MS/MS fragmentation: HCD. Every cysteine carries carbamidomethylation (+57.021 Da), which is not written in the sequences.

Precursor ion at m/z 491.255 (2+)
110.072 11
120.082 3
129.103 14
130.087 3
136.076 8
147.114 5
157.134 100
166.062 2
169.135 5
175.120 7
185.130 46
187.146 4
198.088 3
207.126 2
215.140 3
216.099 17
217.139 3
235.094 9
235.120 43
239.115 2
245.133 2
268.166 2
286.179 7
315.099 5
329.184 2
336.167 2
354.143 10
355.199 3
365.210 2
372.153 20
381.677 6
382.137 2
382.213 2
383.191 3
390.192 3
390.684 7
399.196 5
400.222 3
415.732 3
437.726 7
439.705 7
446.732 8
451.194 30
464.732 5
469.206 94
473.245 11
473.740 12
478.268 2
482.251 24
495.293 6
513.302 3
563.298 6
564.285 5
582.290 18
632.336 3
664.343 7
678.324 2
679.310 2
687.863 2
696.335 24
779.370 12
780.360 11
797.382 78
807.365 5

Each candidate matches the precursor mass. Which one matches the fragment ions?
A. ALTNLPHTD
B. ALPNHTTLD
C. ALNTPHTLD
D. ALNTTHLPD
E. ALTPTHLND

ALTNLPHTD, candidate A.

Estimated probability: 99%
Marked peaks: imm(H) 110.07, a2 157.13, b2 185.13, internal LT-CO 187.15, internal TN-H2O 198.09, internal PH-CO 207.13, internal LT 215.14, internal TN 216.10, y2 235.09, internal PH 235.12, internal HT 239.12, b3-H2O 268.17, b3 286.18, internal LTN 329.18, internal PHT 336.17, y3-H2O 354.14, b7-H2O++ 365.21, y3 372.15, b4-H2O 382.21, b4-NH3 383.19, y7-H2O++ 390.19, y7-NH3++ 390.68, y7++ 399.20, b4 400.22, b8-H2O++ 415.73, y8-H2O++ 446.73, y4-H2O 451.19, y4 469.21, prec-H2O++ 482.25, b5-H2O 495.29, b5 513.30, y5-H2O 564.29, y5 582.29, y6-H2O 678.32, y6-NH3 679.31, y6 696.34, y7-H2O 779.37, y7-NH3 780.36, y7 797.38